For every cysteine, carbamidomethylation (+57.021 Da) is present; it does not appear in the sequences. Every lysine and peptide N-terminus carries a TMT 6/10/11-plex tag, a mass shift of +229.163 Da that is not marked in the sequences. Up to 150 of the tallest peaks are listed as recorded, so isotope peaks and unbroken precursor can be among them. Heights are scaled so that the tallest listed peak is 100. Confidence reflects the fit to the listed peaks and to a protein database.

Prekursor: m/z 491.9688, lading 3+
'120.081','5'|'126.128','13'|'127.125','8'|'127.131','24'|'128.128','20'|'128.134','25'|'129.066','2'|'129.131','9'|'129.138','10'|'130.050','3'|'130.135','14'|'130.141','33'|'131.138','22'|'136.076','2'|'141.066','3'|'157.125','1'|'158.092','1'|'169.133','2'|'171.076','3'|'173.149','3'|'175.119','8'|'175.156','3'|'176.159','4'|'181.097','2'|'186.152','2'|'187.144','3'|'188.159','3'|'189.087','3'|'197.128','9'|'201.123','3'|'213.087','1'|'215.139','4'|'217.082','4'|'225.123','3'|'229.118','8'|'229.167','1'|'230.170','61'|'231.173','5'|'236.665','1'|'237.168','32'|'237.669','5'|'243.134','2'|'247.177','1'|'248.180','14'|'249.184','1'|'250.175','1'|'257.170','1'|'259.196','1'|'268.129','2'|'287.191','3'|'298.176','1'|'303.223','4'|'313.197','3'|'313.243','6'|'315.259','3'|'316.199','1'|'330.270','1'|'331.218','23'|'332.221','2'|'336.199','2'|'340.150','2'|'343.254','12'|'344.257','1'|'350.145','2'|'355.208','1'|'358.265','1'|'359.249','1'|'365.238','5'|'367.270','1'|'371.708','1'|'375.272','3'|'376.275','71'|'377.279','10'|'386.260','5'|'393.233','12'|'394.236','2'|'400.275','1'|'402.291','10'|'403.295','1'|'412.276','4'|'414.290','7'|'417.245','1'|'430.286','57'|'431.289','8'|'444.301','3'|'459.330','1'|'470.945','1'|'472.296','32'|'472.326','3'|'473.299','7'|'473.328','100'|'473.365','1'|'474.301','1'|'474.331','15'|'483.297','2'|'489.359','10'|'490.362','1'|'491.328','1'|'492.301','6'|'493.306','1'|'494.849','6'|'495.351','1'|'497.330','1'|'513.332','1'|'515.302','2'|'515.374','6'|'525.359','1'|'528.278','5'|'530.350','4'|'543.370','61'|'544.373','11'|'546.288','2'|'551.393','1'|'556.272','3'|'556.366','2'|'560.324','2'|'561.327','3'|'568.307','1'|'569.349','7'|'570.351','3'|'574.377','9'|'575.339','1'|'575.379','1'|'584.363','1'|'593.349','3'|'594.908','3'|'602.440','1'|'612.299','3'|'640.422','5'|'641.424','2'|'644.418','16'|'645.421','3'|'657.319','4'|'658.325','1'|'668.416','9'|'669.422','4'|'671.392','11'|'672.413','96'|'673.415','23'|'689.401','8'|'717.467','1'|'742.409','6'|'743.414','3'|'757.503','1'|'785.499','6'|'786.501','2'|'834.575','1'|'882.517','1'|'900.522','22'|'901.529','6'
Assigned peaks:
- 126.128: reporter
- 127.125: reporter
- 127.131: reporter
- 128.128: reporter
- 128.134: reporter
- 129.131: reporter
- 129.138: reporter
- 130.135: reporter
- 130.141: reporter
- 131.138: reporter
- 189.087: internal DT-CO
- 201.123: internal ID-CO
- 215.139: internal LE-CO
- 217.082: internal DT
- 225.123: internal LE-H2O
- 229.118: internal ID
- 230.170: intact tag
- 231.173: intact tag isotope
- 237.168: y2++
- 237.669: y2++ isotope
- 243.134: internal LE
- 303.223: a1+
- 331.218: b1+
- 332.221: b1+ isotope
- 336.199: y4-H2O++
- 358.265: y1-H2O+
- 359.249: y1-NH3+
- 376.275: y1+
- 377.279: y1+ isotope
- 393.233: y5-NH3++
- 402.291: a2+
- 403.295: a2+ isotope
- 412.276: b2-H2O+
- 430.286: b2+
- 431.289: b2+ isotope
- 473.328: y2+
- 474.331: y2+ isotope
- 515.374: a3+
- 525.359: b3-H2O+
- 543.370: b3+
- 544.373: b3+ isotope
- 556.366: y3-H2O+
- 574.377: y3+
- 575.379: y3+ isotope
- 644.418: a4+
- 645.421: a4+ isotope
- 671.392: y4-H2O+
- 672.413: b4+
- 673.415: b4+ isotope
- 689.401: y4+
- 757.503: a5+
- 785.499: b5+
- 786.501: b5+ isotope
- 882.517: b6-H2O+
- 900.522: b6+
- 901.529: b6+ isotope
Proposed peptide: TVLEIDTPK
Confidence in the match: 99%
Runners-up: none
Molecular formula: C61[13C]8H118N12[15N]2O20 | Monoisotopic mass: 1472.8856 Da | Error: -0.7 ppm | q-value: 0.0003 | Taxon: Homo sapiens

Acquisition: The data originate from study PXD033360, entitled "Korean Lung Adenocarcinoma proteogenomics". Sample source (organism): Homo sapiens. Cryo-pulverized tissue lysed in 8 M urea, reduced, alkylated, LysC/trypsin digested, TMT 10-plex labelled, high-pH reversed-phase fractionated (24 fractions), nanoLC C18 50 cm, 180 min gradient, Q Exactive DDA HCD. Sample details: material: lung tissue; clinical group: never-smoker lung adenocarcinoma without EGFR or ALK alteration; extract: tryptic peptides, high-pH reversed-phase fraction, global proteome; fraction: 19. The sample was digested using trypsin. Setup: Q Exactive, HCD.